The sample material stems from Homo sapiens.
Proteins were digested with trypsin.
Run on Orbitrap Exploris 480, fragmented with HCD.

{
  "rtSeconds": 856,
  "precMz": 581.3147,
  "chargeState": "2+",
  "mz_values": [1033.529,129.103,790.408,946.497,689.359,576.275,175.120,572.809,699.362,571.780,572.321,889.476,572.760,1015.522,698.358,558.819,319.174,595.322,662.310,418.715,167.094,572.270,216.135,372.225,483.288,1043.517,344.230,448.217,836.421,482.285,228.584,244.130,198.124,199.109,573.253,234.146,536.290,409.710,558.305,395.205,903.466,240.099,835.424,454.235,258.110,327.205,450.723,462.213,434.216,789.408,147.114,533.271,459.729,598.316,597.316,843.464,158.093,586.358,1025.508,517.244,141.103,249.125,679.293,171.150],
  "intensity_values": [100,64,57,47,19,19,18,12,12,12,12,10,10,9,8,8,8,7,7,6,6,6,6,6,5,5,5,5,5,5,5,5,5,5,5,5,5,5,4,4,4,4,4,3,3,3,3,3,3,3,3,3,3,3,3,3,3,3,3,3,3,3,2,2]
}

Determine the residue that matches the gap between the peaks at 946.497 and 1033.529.
The gap comes to 87.032. The residue that fits is serine (S), residue mass 87.032.

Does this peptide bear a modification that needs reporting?
No reportable modification.

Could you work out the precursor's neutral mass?
Evaluating 2 × (m/z − 1.00728) gives 1160.615 Da.

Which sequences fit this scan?
KSGVTIQESGR, probability 99%

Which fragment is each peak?
| m/z | ion |
|---|---|
| 158.093 | y1-NH3 |
| 175.120 | y1 |
| 198.124 | b2-H2O |
| 199.109 | b2-NH3 |
| 216.135 | b2 |
| 240.099 | internal QE-H2O |
| 244.130 | internal SGV |
| 258.110 | internal QE |
| 319.174 | y3 |
| 344.230 | a4 |
| 372.225 | b4 |
| 448.217 | y4 |
| 572.809 | prec-NH3++ |
| 576.275 | y5 |
| 586.358 | b6 |
| 689.359 | y6 |
| 790.408 | y7 |
| 843.464 | b8 |
| 889.476 | y8 |
| 946.497 | y9 |
| 1015.522 | y10-H2O |
| 1033.529 | y10 |

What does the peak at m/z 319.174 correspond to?
Ion: y3. m/z: 319.174. Corresponds to the last 3 residues (SGR), charge 1+.

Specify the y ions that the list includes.
y1, y3, y4, y5, y6, y7, y8, y9 and y10.

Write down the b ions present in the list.
b2, b4, b6 and b8.

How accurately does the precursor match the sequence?
The m/z calculates to 581.3148, so the error is -0.1 ppm.